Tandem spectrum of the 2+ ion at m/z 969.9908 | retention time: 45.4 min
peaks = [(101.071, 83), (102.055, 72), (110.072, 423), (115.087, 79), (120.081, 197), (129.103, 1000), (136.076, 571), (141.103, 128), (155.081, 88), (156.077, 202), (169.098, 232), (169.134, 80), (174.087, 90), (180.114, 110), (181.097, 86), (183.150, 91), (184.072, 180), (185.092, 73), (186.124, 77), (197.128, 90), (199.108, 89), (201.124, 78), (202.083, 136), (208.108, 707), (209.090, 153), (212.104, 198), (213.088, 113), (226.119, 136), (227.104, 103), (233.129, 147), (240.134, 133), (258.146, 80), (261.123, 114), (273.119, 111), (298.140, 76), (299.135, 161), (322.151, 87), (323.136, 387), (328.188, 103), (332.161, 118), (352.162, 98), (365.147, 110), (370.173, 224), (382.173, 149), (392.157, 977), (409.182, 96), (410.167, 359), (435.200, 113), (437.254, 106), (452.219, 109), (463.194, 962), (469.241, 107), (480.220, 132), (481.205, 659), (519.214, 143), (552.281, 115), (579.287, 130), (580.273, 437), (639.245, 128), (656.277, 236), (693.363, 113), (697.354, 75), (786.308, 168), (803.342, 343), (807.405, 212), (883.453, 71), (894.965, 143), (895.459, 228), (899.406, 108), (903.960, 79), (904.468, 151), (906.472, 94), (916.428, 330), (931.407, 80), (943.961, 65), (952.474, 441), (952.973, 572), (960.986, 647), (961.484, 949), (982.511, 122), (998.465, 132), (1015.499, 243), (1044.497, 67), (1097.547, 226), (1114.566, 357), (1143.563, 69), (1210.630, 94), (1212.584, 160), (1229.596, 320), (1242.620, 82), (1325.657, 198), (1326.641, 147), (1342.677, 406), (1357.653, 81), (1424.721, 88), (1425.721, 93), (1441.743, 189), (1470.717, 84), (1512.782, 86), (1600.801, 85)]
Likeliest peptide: QPNSAVLDVVIFHRDDN
Probability: 0.99
Other contenders: none in contention
Modifications: none | Theoretical neutral mass: 1937.9595 Da | Mass error: +3.9 ppm | Share of listed intensity explained: 57% | Bond coverage: 12 of 16 | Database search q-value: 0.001 | Organism: Diaphorina citri | Neutral mass: 1937.967 Da | Residues the ladder does not order: Q1-P2, N3-S4, R14-D16
Interpreted peaks: 519.214 -> y4, 656.277 -> y5, 803.342 -> y6, 916.428 -> y7, 1015.499 -> y8, 1114.566 -> y9, 1229.596 -> y10, 1342.677 -> y11, 1441.743 -> y12, 1512.782 -> y13, 226.119 -> b2, 903.960 -> b16++, 639.245 -> y5-NH3, 786.308 -> y6-NH3, 899.406 -> y7-NH3, 998.465 -> y8-NH3, 1097.547 -> y9-NH3, 1325.657 -> y11-NH3, 1424.721 -> y12-NH3, 208.108 -> b2-H2O, 209.090 -> b2-NH3, 322.151 -> b3-H2O, 323.136 -> b3-NH3, 409.182 -> b4-H2O, 410.167 -> b4-NH3, 480.220 -> b5-H2O, 481.205 -> b5-NH3, 579.287 -> b6-H2O, 580.273 -> b6-NH3, 693.363 -> b7-NH3, 807.405 -> b8-H2O, 906.472 -> b9-H2O, 894.965 -> b16-H2O++, 101.071 -> a1, 960.986 -> prec-H2O++, 961.484 -> prec-NH3++, 174.087 -> int. NS-CO, 184.072 -> int. NS-H2O, 202.083 -> int. NS, 212.104 -> int. PN, 240.134 -> int. SAV-H2O, 258.146 -> int. SAV, 273.119 -> int. NSA, 299.135 -> int. PNS, 328.188 -> int. VLD, 370.173 -> int. PNSA, 469.241 -> int. PNSAV, 110.072 -> immonium H, 120.081 -> immonium F, 895.459 -> b16-H2O++ iso1, 904.468 -> b16++ iso1, 1425.721 -> y12-NH3 iso1

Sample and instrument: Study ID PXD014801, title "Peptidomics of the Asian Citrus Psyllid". Sample: Diaphorina citri. Digestion protocol: none (no protease). Source instrument: Orbitrap Fusion Lumos.